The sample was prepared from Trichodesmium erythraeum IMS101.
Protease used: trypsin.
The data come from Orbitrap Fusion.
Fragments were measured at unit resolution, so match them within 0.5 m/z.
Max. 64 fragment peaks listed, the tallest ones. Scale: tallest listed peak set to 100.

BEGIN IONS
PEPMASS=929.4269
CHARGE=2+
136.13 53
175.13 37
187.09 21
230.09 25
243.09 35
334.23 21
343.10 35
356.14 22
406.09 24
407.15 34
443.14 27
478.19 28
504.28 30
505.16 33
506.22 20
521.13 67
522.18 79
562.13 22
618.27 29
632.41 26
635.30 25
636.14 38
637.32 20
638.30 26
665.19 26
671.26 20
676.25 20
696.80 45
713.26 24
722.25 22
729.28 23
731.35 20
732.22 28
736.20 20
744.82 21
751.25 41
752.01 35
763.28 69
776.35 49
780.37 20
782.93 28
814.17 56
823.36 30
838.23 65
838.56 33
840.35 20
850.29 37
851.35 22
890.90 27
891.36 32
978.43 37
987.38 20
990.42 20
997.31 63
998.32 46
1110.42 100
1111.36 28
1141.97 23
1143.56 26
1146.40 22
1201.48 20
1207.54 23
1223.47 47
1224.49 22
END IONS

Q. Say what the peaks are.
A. 175.13 [y_1], 521.13 [y_5], 636.14 [y_6], 751.25 [y_7], 850.29 [y_8], 997.31 [y_9], 1110.42 [y_10], 1223.47 [y_11], 343.10 [b_3], 635.30 [b_5], 731.35 [b_6-NH3], 990.42 [b_8-H2O], 478.19 [a_4], 618.27 [y_6-H2O or b_5-NH3], 136.13 [Imm-Y], 637.32 [y_6 M+1], 851.35 [y_8 M+1], 998.32 [y_9 M+1], 1111.36 [y_10 M+1], 1224.49 [y_11 M+1]

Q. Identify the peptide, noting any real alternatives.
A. IDNYEIIFVDDGSSDR
Est. probability: 0.99
Other candidates: none

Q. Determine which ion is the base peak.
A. The signal at m/z 1110.42 is annotated y_10: the last 10 residues (IFVDDGSSDR), charge 1+.

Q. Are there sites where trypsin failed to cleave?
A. None.

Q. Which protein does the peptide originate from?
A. Glycosyl transferase, family 2 (Tery_1340, Q116B9), residues 37 to 52.